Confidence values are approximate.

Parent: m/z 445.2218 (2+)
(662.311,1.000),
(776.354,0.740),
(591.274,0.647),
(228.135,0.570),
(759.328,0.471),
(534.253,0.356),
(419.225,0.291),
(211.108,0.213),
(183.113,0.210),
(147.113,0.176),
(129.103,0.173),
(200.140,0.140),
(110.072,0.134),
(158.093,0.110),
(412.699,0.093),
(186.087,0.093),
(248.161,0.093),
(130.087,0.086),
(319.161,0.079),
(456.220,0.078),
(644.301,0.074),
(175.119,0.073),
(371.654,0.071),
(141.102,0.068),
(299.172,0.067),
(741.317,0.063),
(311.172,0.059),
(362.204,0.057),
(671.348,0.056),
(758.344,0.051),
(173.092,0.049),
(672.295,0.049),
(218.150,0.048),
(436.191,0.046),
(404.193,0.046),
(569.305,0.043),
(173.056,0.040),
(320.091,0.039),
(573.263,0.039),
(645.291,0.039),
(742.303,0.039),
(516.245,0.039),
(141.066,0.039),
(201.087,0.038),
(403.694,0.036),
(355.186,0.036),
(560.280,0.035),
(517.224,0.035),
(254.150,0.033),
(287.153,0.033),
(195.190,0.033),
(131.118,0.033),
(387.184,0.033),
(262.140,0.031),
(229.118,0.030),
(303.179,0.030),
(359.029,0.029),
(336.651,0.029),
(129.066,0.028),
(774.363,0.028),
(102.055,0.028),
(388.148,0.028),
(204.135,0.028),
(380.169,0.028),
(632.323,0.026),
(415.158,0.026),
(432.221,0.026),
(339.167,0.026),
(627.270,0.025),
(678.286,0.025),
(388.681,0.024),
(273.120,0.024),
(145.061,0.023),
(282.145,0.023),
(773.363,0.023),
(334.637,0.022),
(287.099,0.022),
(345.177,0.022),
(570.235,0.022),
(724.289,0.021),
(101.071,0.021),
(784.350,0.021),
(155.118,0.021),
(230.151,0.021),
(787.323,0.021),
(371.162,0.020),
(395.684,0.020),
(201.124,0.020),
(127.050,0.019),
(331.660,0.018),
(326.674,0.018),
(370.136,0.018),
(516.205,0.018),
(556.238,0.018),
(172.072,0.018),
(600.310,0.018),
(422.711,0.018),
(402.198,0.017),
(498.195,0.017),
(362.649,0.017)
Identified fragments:
m/z 147.113: y1 +K
m/z 248.161: y2 +T
m/z 362.204: y3 +N
m/z 419.225: y4 +G
m/z 534.253: y5 +N[+0.9840]
m/z 591.274: y6 +G
m/z 662.311: y7 +A
m/z 331.660: y7²⁺
m/z 776.354: y8 +N
m/z 388.681: y8²⁺
m/z 228.135: b2 +IN
m/z 299.172: b3 +A
m/z 129.103: y1-H2O
m/z 130.087: y1-NH3
m/z 230.151: y2-H2O
m/z 345.177: y3-NH3
m/z 402.198: y4-NH3
m/z 516.245: y5-H2O
m/z 517.224: y5-NH3
m/z 573.263: y6-H2O
m/z 644.301: y7-H2O
m/z 645.291: y7-NH3
m/z 758.344: y8-H2O
m/z 759.328: y8-NH3
m/z 380.169: y8-NH3²⁺
m/z 211.108: b2-NH3
m/z 282.145: b3-NH3
m/z 339.167: b4-NH3
m/z 200.140: a2
m/z 101.071: int AG-CO
m/z 129.066: int AG
m/z 145.061: int GN[+0.9840]-CO
m/z 158.093: int NA-CO
m/z 172.072: int GN
m/z 173.056: int GN[+0.9840]
m/z 186.087: int NA
m/z 273.120: int GNT
m/z 287.099: int N[+0.9840]GN
m/z 388.148: int N[+0.9840]GNT
Top hit: INAGN[+0.9840]GNTK 0.99
PTMs: deamidation on N5; Chemical formula: C35H60N12O15; Theoretical neutral mass: 888.4301 Da; Precursor error: -1.2 ppm; Bonds covered: 8 of 8; Protein: Immunoglobulin heavy variable 1-3 (IGHV1-3, A0A0C4DH29); Protein positions: 70-78

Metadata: The sample was sourced from Homo sapiens. Experimental condition: material: blood plasma; clinical group: obesity; extract: undepleted plasma digest. Spectra were acquired by HCD fragmentation.